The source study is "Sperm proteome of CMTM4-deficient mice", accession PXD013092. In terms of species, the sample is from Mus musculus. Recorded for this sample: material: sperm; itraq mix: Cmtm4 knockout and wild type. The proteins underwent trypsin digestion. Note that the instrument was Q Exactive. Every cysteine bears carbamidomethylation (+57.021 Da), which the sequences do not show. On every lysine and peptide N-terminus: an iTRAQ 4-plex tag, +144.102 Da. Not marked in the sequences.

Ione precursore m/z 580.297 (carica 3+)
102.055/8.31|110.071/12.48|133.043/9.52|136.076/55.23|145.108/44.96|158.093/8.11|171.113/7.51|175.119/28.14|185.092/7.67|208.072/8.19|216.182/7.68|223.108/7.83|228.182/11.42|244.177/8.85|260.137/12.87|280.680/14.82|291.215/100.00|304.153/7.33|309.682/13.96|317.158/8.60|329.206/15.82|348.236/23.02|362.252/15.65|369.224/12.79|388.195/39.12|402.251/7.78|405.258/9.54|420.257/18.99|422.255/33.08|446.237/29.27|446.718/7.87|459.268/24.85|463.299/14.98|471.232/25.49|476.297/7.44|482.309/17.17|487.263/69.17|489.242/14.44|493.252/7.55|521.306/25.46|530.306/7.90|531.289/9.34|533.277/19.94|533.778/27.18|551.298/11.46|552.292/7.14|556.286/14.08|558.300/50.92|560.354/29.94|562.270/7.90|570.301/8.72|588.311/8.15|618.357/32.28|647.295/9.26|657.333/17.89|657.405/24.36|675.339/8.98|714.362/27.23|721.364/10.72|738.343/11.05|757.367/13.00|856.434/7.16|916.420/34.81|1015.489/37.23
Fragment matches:
- y1 +K, 291.215
- y2 +A, 362.252
- y3 +T, 463.299
- y4 +P, 560.354
- y4++, 280.680
- y5 +P, 657.405
- y5++, 329.206
- b2 +GD, 317.158
- b3 +A, 388.195
- b4 +T, 489.242
- b5 +V, 588.311
- b6 +S, 675.339
- b4-H2O, 471.232
- b5-H2O, 570.301
- b6-H2O, 657.333
- immonium E, 102.055
- immonium Y, 136.076
- cleaved tag, 145.108
Interpretation: GDATVSYEDPPTAK
Probability: 0.99
Molecular formula: C70[13C]6H119N17[15N]2O27
Calculated mass: 1737.8665 Da
Share of listed intensity explained: 37%
Observed mass: 1737.869 Da
Residues whose order the peaks leave open: G1-D2, Y7-D9